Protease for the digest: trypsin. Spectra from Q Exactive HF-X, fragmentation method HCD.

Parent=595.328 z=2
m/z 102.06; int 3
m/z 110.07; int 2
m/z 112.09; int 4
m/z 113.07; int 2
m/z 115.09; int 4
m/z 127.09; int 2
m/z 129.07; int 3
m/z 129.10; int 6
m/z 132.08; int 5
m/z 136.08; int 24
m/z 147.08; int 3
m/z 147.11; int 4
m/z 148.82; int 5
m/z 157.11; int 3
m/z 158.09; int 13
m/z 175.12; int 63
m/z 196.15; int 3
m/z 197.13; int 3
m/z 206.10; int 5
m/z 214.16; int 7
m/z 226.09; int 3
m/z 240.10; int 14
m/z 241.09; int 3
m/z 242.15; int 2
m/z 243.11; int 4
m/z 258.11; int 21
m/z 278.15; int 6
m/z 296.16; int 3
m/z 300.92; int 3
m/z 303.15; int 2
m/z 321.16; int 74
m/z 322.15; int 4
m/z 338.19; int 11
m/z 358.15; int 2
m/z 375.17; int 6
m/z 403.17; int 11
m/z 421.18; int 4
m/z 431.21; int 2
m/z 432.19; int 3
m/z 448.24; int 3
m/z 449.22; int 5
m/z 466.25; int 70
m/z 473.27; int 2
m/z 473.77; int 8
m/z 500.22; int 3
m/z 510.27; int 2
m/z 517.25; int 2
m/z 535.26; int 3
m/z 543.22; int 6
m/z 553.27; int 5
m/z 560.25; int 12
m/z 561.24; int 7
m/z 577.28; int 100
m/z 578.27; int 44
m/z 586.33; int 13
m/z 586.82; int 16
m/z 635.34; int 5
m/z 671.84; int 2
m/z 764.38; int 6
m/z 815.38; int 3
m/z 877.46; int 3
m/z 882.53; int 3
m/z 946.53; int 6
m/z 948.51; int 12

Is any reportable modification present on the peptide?
Yes, list carbamidomethylation on C6.

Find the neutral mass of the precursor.
From (m/z − 1.00728) × 2 we get 1188.641 Da.

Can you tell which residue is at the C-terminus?
R, that is, arginine.

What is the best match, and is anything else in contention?
1. QIALEC[+57.0215]ATKR - 98%

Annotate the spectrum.
175.12 -> y1+ +R, 635.34 -> y5+, 764.38 -> y6+ +E, 877.46 -> y7+ +L, 948.51 -> y8+ +A, 242.15 -> b2+ +QI, 157.11 -> y1-H2O+, 158.09 -> y1-NH3+, 466.25 -> y8-NH3++, 296.16 -> b3-NH3+, 214.16 -> a2+, 586.33 -> parent-H2O++, 586.82 -> parent-NH3++, 403.17 -> internal LEC[+57.0215], 102.06 -> immonium E, 112.09 -> immonium R-NH3

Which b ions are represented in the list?
b2.